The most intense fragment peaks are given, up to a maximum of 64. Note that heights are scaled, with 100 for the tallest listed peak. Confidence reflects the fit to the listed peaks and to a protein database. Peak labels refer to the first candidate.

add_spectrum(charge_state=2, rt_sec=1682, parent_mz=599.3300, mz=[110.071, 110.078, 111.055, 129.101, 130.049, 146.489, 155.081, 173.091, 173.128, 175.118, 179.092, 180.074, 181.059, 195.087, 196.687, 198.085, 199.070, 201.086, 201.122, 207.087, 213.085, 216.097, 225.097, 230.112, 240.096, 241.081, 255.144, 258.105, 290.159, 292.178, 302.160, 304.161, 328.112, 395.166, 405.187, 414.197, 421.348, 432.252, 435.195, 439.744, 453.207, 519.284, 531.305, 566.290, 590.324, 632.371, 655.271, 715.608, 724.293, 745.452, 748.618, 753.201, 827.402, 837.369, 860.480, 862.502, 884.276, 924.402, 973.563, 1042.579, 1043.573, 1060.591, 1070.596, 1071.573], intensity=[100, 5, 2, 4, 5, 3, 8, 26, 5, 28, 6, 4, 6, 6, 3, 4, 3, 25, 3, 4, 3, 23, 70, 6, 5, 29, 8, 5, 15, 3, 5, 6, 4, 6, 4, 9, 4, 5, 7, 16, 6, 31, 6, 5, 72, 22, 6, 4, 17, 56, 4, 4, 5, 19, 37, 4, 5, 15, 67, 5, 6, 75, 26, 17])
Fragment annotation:
m/z 175.118: y1 +R
m/z 304.161: y2 +E
m/z 432.252: y3 +K
m/z 519.284: y4 +S
m/z 632.371: y5 +L
m/z 745.452: y6 +L
m/z 860.480: y7 +D
m/z 973.563: y8 +L
m/z 1060.591: y9 +S
m/z 225.097: b2 +HS
m/z 453.207: b4 +LD
m/z 566.290: b5 +L
m/z 1042.579: y9-H2O
m/z 1043.573: y9-NH3
m/z 207.087: b2-H2O
m/z 435.195: b4-H2O
m/z 590.324: parent-H2O^2
m/z 173.128: int. SL-CO
m/z 201.122: int. SL
m/z 110.071: imm(H)
ID: HSLDLLSKER 99%
Precursor mass error: -4.9 ppm | Cleavages seen: 9 of 9 | Observed mass: 1196.645 Da | Order not fixed by the main ion series: none

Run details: The sample derives from Homo sapiens. The protease here was trypsin. The fragmentation method was HCD.